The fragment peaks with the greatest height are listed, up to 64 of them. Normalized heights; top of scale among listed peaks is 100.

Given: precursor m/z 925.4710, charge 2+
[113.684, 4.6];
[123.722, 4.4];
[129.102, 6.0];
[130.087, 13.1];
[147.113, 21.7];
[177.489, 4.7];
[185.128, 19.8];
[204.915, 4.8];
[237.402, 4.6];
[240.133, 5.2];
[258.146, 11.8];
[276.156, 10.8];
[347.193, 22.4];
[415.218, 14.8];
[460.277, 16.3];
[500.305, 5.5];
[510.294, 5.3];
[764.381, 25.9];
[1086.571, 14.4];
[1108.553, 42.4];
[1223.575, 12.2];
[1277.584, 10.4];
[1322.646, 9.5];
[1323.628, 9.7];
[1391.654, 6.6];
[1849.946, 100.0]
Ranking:
* LAETLVDPETGEILAEK + a sodium ion in place of a proton (+21.982 Da) (site open) (probable, 90%)
Protein's organism: Bacillus subtilis
Peak assignments:
[113.684, 4.6] n/a;
[123.722, 4.4] n/a;
[129.102, 6.0] y1-H2O;
[130.087, 13.1] y1-NH3;
[147.113, 21.7] y1;
[177.489, 4.7] n/a;
[185.128, 19.8] b2;
[204.915, 4.8] n/a;
[237.402, 4.6] n/a;
[240.133, 5.2] n/a;
[258.146, 11.8] y2-H2O;
[276.156, 10.8] y2;
[347.193, 22.4] y3;
[415.218, 14.8] b4;
[460.277, 16.3] y4;
[500.305, 5.5] n/a;
[510.294, 5.3] b5-H2O;
[764.381, 25.9] b7;
[1086.571, 14.4] y10;
[1108.553, 42.4] n/a;
[1223.575, 12.2] y11;
[1277.584, 10.4] b12;
[1322.646, 9.5] y12;
[1323.628, 9.7] n/a;
[1391.654, 6.6] n/a;
[1849.946, 100.0] precursor

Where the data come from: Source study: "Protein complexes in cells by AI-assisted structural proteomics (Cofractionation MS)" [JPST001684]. Organism of origin: Bacillus subtilis subsp. subtilis str. 168. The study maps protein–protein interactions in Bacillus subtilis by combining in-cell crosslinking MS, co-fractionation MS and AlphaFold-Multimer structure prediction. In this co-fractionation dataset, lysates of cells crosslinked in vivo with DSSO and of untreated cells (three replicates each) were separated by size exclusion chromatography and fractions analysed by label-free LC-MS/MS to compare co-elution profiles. Sample conditions: strain: 168. The protease here was trypsin. Source instrument: Q Exactive.